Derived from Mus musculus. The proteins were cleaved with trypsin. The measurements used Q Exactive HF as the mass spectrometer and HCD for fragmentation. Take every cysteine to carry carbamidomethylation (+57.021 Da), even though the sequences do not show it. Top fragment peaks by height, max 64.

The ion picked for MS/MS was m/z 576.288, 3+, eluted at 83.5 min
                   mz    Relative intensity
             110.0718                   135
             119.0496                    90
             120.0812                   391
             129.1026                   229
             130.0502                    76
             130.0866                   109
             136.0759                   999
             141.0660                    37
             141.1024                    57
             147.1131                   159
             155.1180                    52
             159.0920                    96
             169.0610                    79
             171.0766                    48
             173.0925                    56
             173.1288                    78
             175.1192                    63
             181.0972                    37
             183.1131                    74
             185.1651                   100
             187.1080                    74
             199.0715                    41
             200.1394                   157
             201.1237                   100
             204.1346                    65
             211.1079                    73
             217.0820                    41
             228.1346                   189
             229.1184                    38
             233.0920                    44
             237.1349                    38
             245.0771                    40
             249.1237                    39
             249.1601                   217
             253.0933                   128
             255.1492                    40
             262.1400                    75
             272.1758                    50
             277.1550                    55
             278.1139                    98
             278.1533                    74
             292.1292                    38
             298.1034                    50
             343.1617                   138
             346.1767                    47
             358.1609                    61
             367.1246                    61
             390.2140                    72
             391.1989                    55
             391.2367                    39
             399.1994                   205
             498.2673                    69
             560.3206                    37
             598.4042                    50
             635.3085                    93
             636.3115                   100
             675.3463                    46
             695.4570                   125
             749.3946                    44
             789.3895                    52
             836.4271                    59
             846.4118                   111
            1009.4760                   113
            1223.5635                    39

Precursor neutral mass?
1725.842 Da, found by subtracting 1.00728 from the m/z and multiplying the difference by 3.

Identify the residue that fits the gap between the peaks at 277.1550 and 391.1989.
The gap is 114.0439, which matches asparagine (N), residue mass 114.0429.

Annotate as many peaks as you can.
mz,ion
136.0759,Imm-Y
129.1026,y1-H2O+
249.1601,a2+
399.1994,y3+
147.1131,y1+
343.1617,int. NLD
110.0718,Imm-H
1009.4760,y8+
846.4118,y7+
130.0866,y1-NH3+
262.1400,y2+
498.2673,y4+
277.1550,b2+
391.1989,b3+
789.3895,y6+
1223.5635,y10+

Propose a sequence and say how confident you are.
  LYNLDVYGYQVHDK	0.99

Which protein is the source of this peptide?
Neutral alpha-glucosidase C (Ganc, Q8BVW0), residues 232 to 245.

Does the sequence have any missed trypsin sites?
No site was missed.

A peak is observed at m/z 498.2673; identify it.
At m/z 498.2673 the ion is y4+, which denotes the last 4 residues (VHDK), charge 1+.

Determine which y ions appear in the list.
y1, y2, y3, y4, y6, y7, y8 and y10.